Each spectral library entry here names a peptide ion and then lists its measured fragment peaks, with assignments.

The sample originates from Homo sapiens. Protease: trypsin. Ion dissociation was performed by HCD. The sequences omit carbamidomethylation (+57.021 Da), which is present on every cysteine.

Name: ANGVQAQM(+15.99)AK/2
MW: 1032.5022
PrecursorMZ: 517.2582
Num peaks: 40
129.102 16 y1-H2O
141.066 10
147.113 5 y1
169.061 18 b2-NH3
172.072 5 int. NG
186.088 32 b2
208.108 4
218.150 5 y2
225.098 17 b3-H2O
226.081 8 b3-NH3
226.118 15
236.103 5
243.109 56 b3
271.141 5 int. NGV
279.145 13
296.172 28
297.155 82
301.186 10 y3-CH4SO
314.181 12 a4
324.166 4 b4-H2O
325.149 9 b4-NH3
337.667 13
342.177 5 b4
346.672 9 y6^2
365.185 21 y3
435.198 5
458.171 5
476.214 10 y4-NH3
493.241 16 y4
500.289 21
508.751 5
564.281 69 y5
611.315 27
628.343 39 y6-CH4SO
674.330 19
675.315 60 y6-NH3
692.339 100 y6
784.437 26
791.404 13 y7
848.425 41 y8
Match probability: 99%

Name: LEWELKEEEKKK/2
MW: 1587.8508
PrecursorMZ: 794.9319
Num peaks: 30
129.102 41 y1-H2O
147.112 10 y1
159.091 33 imm. W
215.138 8 a2
243.133 32 b2
275.208 17 y2
281.212 8
294.951 14
316.129 15 int. EW
403.297 12 y3
406.333 14
429.213 10 b3
558.250 20 b4
615.228 8
669.820 12
673.866 100 y10^2
690.341 10
721.878 39 b11^2
730.883 19
732.416 84
738.391 11 y11^2
785.926 18 parent-H2O^2
786.425 68 parent-NH3^2
790.422 15 y6
918.528 29 y7
1031.591 20 y8
1057.512 12 b8
1315.642 15
1490.166 10
1591.664 12
Match probability: 99%

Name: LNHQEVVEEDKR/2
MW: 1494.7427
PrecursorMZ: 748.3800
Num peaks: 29
110.071 8 imm. H
175.119 11 y1
185.426 8
238.286 7
242.967 6
264.129 7
266.124 11 int. HQ
294.952 9
295.011 12
303.212 100 y2
313.022 9
347.179 8 b3-H2O
365.194 36 b3
414.663 8
460.621 8
579.855 9
598.682 11
612.372 11
616.694 12
634.814 75 y10^2
676.320 15 y5
697.315 13
739.868 39 parent-NH3^2
775.392 16 y6
785.732 10
874.463 11 y7
922.856 11
1003.503 37 y8
1131.562 19 y9
Match probability: 99%